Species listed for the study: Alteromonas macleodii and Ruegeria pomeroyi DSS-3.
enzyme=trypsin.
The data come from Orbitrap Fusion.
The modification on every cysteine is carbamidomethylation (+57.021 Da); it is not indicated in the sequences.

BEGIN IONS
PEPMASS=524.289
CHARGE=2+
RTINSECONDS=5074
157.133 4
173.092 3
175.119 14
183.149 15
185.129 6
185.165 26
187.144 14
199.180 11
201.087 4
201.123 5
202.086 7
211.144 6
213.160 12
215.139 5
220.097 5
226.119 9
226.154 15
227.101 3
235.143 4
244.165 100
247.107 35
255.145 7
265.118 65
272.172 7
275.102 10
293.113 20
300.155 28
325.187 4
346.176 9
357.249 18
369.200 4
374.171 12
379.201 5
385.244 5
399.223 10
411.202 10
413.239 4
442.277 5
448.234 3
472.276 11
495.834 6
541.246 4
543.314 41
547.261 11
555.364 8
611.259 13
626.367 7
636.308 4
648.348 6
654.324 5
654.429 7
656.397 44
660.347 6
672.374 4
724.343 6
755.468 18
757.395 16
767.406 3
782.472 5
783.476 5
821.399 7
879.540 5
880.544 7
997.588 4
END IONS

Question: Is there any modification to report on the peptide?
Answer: No modification to report.

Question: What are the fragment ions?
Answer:
ion	m/z
y2	244.165
y3	357.249
y4	472.276
y5	543.314
y6	656.397
y7	755.468
b2	293.113
y2-H2O	226.154
b2-H2O	275.102
b3-H2O	374.171
a2	265.118
internal-LA-CO	157.133
internal-LP-CO	183.149
internal-LA	185.129
internal-VL-CO	185.165
internal-LP	211.144
internal-VL	213.160
internal-LAD	300.155
internal-VLAD	399.223
internal-LADL	413.239

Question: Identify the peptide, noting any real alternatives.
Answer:
1. EYVLADLPK | very high